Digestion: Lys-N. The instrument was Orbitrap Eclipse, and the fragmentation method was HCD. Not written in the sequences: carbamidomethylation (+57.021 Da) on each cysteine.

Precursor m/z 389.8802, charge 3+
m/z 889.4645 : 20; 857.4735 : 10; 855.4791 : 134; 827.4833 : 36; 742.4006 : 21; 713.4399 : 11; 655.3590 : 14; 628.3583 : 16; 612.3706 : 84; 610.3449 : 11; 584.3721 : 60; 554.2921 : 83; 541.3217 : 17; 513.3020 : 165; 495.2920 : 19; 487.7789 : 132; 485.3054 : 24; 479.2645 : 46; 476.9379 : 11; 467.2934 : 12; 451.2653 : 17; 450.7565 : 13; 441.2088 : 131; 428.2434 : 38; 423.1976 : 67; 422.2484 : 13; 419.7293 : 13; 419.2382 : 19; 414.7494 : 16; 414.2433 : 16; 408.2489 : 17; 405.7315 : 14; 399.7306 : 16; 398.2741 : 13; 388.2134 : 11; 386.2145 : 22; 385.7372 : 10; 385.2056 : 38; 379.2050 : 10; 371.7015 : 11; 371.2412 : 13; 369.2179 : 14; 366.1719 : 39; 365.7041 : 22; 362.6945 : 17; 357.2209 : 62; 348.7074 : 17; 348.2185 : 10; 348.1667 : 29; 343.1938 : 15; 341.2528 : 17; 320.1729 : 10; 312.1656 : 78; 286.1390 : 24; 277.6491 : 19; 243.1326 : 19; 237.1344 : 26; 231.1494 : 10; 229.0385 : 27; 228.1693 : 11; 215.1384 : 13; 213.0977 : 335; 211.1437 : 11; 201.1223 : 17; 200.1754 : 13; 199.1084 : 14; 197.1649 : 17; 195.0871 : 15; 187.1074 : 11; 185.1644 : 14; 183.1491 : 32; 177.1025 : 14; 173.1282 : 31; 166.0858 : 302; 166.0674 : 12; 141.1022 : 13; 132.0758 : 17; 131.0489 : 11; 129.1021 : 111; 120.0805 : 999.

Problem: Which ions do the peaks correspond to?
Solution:
y1: 166.09
b4: 541.32
b5: 628.36
b7++: 399.73
b8: 855.48
b8++: 428.24
b5-H2O: 610.34
b8-H2O++: 419.24
b8-NH3++: 419.73
a8: 827.48
internal SL-CO: 173.13
internal SL: 201.12
immonium F: 120.08

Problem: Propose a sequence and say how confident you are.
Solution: KRQQSLGGFF, probability 99%
Probably co-isolated: KVLGDVIEVHG (3+), giving y2 213.10, b2 228.17, y3 312.17, b3 341.25, b4 398.27, y4 441.21, b5 513.30, y5 554.29, b6 612.37